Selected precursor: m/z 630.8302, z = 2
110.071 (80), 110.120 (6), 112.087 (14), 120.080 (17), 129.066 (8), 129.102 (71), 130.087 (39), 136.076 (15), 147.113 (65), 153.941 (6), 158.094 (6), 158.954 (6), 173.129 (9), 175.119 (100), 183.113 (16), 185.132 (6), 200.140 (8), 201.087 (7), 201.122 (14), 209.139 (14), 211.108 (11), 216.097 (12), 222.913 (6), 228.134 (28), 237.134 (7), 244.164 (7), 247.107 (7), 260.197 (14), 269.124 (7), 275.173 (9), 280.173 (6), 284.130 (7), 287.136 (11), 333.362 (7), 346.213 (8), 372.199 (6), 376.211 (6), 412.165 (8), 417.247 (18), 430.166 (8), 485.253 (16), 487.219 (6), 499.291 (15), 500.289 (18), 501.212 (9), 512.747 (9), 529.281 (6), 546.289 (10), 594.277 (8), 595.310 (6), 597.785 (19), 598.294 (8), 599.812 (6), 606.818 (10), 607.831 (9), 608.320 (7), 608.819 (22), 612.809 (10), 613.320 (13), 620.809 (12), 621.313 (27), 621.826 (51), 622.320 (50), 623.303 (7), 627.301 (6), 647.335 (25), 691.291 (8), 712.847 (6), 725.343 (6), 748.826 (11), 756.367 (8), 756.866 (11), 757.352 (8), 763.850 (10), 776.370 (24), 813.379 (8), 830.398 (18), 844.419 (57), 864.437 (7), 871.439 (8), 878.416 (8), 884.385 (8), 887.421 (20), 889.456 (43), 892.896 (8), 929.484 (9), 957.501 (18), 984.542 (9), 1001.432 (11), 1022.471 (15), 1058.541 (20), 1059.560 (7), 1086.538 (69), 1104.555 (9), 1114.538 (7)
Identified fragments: 112.09 -> imm(R-NH3), 129.07 -> b2, 158.09 -> y1-NH3, 175.12 -> y1, 216.10 -> b3, 287.14 -> y2-NH3, 372.20 -> b4, 417.25 -> y3, 546.29 -> y4, 595.31 -> y10++, 621.83 -> precursor-H2O++, 622.32 -> precursor-NH3++, 647.34 -> y5, 776.37 -> y6, 844.42 -> b8, 871.44 -> y7-H2O, 889.46 -> y7, 957.50 -> b9, 1058.54 -> a10, 1086.54 -> b10
Proposed peptide: AGSRLETEIER
Probability: 99%
Alternative assignments: nothing close
Chemical formula: C51H89N17O20; Calculated monoisotopic mass: 1259.6470 Da; Explained intensity: 36%; Backbone bonds with an ion: 10 of 10; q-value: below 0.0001; Neutral mass: 1259.646 Da

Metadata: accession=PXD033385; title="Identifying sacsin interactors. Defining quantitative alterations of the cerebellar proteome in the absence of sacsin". Species in the dataset: Homo sapiens and Mus musculus. Sample conditions: strain: C57BL/6; material: cerebellum; genotype: wild type; extract: whole tissue lysate (8 M urea); method: Orbitrap Exploris 480. Cleaved with trypsin. Fragmentation type: HCD.